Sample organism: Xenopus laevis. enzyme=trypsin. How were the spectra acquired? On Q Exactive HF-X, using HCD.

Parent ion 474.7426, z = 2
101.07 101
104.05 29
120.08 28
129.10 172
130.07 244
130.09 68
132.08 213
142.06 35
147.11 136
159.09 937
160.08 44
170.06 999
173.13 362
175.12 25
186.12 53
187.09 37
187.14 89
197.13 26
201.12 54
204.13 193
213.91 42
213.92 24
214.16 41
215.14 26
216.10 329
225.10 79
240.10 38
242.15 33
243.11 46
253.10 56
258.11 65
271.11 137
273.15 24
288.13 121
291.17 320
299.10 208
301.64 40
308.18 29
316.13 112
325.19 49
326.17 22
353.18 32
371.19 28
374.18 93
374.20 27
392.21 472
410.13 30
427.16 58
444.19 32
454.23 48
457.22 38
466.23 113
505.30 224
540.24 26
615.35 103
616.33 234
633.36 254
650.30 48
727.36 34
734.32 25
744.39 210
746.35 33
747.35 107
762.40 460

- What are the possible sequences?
  WEQITSGK [99%]

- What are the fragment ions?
  y1	147.11
y2	204.13
y3	291.17
y4	392.21
y5	505.30
y6	633.36
y7	762.40
b2	316.13
b3	444.19
y1-H2O	129.10
y1-NH3	130.09
y2-H2O	186.12
y3-H2O	273.15
y4-H2O	374.20
y6-H2O	615.35
y6-NH3	616.33
y6-H2O++	308.18
y7-H2O	744.39
b3-NH3	427.16
b4-NH3	540.24
a2	288.13
prec-NH3++	466.23
IT-CO internal	187.14
IT-H2O internal	197.13
QI-CO internal	214.16
IT internal	215.14
EQ-H2O internal	240.10
QI internal	242.15
EQ internal	258.11
EQI-H2O internal	353.18
EQI internal	371.19
immonium Q	101.07
immonium W	159.09

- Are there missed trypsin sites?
  Missed sites: 0.

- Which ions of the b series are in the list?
  b2 and b3.

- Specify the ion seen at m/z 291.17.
  That's y3 at m/z 291.17, in other words the last 3 residues (SGK), charge 1+.